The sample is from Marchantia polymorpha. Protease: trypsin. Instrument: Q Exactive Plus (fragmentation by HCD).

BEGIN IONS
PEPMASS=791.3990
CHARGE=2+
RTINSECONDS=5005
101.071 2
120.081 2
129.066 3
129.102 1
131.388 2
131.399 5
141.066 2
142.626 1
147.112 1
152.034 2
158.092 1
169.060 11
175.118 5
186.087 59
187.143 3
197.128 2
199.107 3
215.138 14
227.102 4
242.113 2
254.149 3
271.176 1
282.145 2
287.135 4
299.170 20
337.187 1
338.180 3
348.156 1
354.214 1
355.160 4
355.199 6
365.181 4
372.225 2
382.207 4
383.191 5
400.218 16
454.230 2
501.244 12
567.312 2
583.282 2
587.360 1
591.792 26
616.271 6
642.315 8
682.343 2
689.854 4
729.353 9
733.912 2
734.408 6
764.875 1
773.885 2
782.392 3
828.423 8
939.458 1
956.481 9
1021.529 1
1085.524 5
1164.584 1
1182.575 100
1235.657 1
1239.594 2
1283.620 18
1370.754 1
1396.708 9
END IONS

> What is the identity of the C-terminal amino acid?
That is arginine (R).

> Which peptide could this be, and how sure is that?
#1 GQLTPEQVLDYYR (prob. 0.99)

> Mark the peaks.
1182.575: y9, 186.087: b2, 591.792: y9 2+, 299.170: b3, 1283.620: y10, 400.218: b4, 215.138: internal-LT, 501.244: y3, 169.060: b2-NH3, 729.353: y5, 1396.708: y11, 956.481: y7, 828.423: y6, 642.315: y10 2+, 616.271: y4, 1085.524: y8, 175.118: y1, 383.191: b4-NH3, 227.102: internal-PE, 382.207: b4-H2O, 355.160: internal-PEQ, 689.854: y11-H2O 2+, 338.180: y2, 782.392: prec-H2O 2+, 187.143: internal-LT-CO, 199.107: internal-TP, 372.225: a4, 101.071: Q immonium, 282.145: b3-NH3, 197.128: internal-LT-H2O, 454.230: internal-PEQV, 583.282: y9-NH3 2+, 682.343: internal-PEQVLD, 567.312: internal-PEQVL, 939.458: y7-NH3, 271.176: a3, 158.092: a2

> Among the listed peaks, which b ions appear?
b2, b3 and b4.

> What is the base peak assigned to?
m/z 1182.575 represents y9, namely the last 9 residues (PEQVLDYYR), charge 1+.

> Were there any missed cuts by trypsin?
No missed sites.

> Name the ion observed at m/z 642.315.
The peak at m/z 642.315 belongs to y10 2+, i.e. the last 10 residues (TPEQVLDYYR), charge 2+.